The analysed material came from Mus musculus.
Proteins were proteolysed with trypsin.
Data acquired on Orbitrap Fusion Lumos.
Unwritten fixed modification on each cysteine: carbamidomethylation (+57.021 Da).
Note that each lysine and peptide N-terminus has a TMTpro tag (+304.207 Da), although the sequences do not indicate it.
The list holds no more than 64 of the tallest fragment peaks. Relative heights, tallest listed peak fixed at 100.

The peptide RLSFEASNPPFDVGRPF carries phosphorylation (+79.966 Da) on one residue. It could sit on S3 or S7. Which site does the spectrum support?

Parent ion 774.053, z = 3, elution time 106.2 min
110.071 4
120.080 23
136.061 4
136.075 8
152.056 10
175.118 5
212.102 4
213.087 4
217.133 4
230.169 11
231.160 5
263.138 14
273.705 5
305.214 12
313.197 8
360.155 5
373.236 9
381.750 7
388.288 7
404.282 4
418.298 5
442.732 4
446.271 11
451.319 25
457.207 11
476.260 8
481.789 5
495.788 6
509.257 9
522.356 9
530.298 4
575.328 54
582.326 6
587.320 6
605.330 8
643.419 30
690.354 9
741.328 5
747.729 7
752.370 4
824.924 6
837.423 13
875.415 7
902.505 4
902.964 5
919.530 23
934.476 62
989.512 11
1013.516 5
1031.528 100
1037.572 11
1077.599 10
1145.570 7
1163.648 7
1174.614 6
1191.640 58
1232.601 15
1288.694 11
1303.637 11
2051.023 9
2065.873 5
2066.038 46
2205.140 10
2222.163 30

Modification at S3 explains b5(2+) at 509.257, y11 at 1232.601 and y12 at 1303.637; modification at S7 does not. S3 carries the modification: RLS[Phospho]FEASNPPFDVGRPF.

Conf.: 99%
Peak assignments:
y2 263.138
y4 476.260
y5 575.328
y6 690.354
y7 837.423
y8 934.476
y9 1031.528
y10 1145.570
y11 1232.601
y12 1303.637
b1(2+) 231.160
b5(2+) 509.257
y9-H2O 1013.516
b3-H3PO4 643.419
b5-H3PO4 919.530
b6-H3PO4(2+) 495.788
b7-H3PO4 1077.599
b8-H3PO4 1191.640
b9-H3PO4 1288.694
internal NP 212.102
internal VGR 313.197
internal PFD 360.155
internal PPFD 457.207
Imm-F 120.080
intact tag 305.214